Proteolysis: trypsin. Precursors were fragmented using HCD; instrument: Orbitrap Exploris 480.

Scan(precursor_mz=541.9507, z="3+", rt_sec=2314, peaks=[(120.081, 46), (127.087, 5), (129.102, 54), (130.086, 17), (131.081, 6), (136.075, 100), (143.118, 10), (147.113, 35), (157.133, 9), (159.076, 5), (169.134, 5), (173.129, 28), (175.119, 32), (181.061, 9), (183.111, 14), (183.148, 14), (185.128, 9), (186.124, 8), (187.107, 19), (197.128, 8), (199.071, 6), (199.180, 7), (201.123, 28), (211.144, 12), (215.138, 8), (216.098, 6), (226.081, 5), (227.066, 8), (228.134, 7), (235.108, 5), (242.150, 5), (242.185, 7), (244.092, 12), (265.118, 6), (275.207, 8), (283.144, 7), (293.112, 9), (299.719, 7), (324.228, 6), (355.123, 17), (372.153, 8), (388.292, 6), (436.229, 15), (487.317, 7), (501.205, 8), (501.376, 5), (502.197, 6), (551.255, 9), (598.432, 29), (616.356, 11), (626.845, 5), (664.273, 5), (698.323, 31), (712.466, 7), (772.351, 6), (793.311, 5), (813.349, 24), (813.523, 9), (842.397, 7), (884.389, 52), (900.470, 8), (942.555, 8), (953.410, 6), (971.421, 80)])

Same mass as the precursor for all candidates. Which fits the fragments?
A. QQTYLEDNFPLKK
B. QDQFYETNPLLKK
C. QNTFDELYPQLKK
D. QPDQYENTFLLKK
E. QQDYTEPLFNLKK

The answer is B. b and y ions matched to peaks: 3 for A, 12 for B, 3 for C, 4 for D and 5 for E.

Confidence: high
Matched peaks: Imm-F at 120.081 | y1-H2O at 129.102 | y1-NH3 at 130.086 | Imm-Y at 136.075 | y1 at 147.113 | a2 at 216.098 | b2-H2O at 226.081 | b2-NH3 at 227.066 | b2 at 244.092 | y2 at 275.207 | y5++ at 299.719 | int. PLL at 324.228 | b3-NH3 at 355.123 | b3 at 372.153 | y3 at 388.292 | b4-H2O at 501.205 | y4 at 501.376 | b4-NH3 at 502.197 | y5 at 598.432 | y10++ at 626.845 | b5-H2O at 664.273 | y6 at 712.466 | b6-H2O at 793.311 | y7 at 813.523 | y8 at 942.555
Looks chimeric with: ISADFDNFR (2+), giving y1 at 175.119 | b2 at 201.123 | y3 at 436.229 | y4 at 551.255 | y5 at 698.323 | y6 at 813.349 | y7 at 884.389 | y8 at 971.421